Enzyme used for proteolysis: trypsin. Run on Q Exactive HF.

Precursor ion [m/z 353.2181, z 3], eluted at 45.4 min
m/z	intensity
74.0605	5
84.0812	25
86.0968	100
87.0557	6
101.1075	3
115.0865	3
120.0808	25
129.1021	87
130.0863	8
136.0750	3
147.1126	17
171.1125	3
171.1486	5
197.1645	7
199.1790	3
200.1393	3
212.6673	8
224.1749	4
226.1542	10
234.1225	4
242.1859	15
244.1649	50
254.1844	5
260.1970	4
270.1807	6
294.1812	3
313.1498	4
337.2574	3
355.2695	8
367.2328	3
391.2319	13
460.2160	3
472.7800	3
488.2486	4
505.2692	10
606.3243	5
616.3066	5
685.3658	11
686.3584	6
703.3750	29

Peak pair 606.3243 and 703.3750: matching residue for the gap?
The spacing of 97.0507 matches proline (P), whose residue mass is 97.0528.

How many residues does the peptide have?
The peptide has 9 residues.

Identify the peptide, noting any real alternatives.
IKIPTNFPK (confidence 0.99)

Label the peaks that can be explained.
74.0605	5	y(1)²⁺
84.0812	25	immonium K-NH3
86.0968	100	immonium L/I
87.0557	6	immonium N
101.1075	3	immonium K
115.0865	3	none
120.0808	25	immonium F
129.1021	87	y(1)-H2O
130.0863	8	y(1)-NH3
136.0750	3	none
147.1126	17	y(1)
171.1125	3	none
171.1486	5	none
197.1645	7	none
199.1790	3	none
200.1393	3	none
212.6673	8	none
224.1749	4	b(2)-H2O
226.1542	10	y(2)-H2O
234.1225	4	none
242.1859	15	b(2)
244.1649	50	y(2)
254.1844	5	none
260.1970	4	none
270.1807	6	none
294.1812	3	none
313.1498	4	PTN internal
337.2574	3	b(3)-H2O
355.2695	8	b(3)
367.2328	3	none
391.2319	13	y(3)
460.2160	3	PTNF internal
472.7800	3	y(8)²⁺
488.2486	4	y(4)-NH3
505.2692	10	none
606.3243	5	y(5)
616.3066	5	none
685.3658	11	y(6)-H2O
686.3584	6	none
703.3750	29	y(6)

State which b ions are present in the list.
b2 and b3.

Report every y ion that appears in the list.
y1, y2, y3, y5, y6 and y8.

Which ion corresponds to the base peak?
Ion: immonium L/I. m/z: 86.0968. Corresponds to the immonium ion of leucine or isoleucine.